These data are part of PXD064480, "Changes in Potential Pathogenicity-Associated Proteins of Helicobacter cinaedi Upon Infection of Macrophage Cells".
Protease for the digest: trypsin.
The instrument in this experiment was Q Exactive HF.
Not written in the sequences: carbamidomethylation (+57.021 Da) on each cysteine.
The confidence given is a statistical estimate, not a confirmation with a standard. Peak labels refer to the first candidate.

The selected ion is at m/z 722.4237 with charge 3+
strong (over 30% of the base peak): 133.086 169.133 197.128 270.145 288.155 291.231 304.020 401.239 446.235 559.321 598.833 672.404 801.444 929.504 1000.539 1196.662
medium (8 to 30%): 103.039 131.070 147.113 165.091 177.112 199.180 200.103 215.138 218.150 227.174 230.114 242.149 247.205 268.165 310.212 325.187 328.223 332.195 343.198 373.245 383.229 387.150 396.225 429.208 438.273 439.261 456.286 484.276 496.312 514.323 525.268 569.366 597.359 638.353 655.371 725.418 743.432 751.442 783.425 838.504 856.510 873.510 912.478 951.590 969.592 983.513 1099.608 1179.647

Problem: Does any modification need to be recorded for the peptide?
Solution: Negative.

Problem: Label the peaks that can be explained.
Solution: 147.113 is y1, 218.150 is y2, 332.195 is y3, 446.235 is y4, 559.321 is y5, 672.404 is y6, 801.444 is y7, 929.504 is y8, 1000.539 is y9, 1099.608 is y10, 1196.662 is y11, 598.833 is y11++, 655.371 is y12++, 288.155 is b3, 401.239 is b4, 514.323 is b5, 743.432 is b7, 856.510 is b8, 969.592 is b9, 429.208 is y4-NH3, 912.478 is y8-NH3, 983.513 is y9-NH3, 1179.647 is y11-NH3, 270.145 is b3-H2O, 383.229 is b4-H2O, 496.312 is b5-H2O, 725.418 is b7-H2O, 838.504 is b8-H2O, 951.590 is b9-H2O, 373.245 is a4, 169.133 is internal PV-CO, 197.128 is internal PV, 199.180 is internal LI-CO, 200.103 is internal AQ, 215.138 is internal TL, 227.174 is internal LI, 230.114 is internal QT, 242.149 is internal LQ, 268.165 is internal PVA, 310.212 is internal LPV, 325.187 is internal LQT-H2O, 328.223 is internal TLL, 343.198 is internal LQT, 396.225 is internal PVAQ, 484.276 is internal QELL, 525.268 is internal PVAQE, 638.353 is internal PVAQEL

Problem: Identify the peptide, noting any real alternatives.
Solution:
  SSLILQTLLPVAQELLNNAK, probability 99%

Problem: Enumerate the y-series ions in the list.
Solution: y1, y2, y3, y4, y5, y6, y7, y8, y9, y10, y11 and y12.